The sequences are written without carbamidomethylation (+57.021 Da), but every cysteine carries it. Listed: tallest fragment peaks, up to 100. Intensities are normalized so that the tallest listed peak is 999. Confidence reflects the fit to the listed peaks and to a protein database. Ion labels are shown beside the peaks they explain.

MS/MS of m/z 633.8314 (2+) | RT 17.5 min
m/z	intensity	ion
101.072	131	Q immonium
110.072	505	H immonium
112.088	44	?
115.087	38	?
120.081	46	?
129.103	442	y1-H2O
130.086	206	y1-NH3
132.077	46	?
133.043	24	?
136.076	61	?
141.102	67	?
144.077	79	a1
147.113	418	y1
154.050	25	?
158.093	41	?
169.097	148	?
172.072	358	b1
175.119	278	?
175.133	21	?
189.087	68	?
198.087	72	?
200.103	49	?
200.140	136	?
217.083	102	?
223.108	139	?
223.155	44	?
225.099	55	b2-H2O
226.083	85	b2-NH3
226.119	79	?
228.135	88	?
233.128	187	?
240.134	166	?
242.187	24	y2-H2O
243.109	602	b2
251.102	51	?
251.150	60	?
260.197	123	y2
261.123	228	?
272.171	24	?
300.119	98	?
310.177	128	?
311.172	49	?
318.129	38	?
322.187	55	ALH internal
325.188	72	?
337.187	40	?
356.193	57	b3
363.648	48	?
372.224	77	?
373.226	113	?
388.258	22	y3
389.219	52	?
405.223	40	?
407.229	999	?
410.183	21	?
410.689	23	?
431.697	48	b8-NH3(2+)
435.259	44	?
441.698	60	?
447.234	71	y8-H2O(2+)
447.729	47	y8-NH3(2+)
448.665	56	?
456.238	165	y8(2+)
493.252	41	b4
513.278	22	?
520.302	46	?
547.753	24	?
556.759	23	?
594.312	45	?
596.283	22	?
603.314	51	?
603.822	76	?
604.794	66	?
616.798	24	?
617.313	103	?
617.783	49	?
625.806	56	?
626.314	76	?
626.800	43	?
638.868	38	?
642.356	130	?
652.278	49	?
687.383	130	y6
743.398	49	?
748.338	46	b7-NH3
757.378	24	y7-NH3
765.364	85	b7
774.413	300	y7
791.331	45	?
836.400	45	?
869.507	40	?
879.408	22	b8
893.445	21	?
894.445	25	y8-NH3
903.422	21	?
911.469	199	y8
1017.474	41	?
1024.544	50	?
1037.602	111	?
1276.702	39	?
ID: [+43.0058]-QALHSGQNQLK [confident]
Calculated mass: 1265.6476 Da
Precursor mass error: +0.5 ppm
Protein match: Delta-1-pyrroline-5-carboxylate synthase (ALDH18A1, P54886)
Residues: 139-149
Protein's organism: Homo sapiens

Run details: Source organism: Homo sapiens. The enzyme used for digestion was trypsin. Precursor fragmentation: HCD.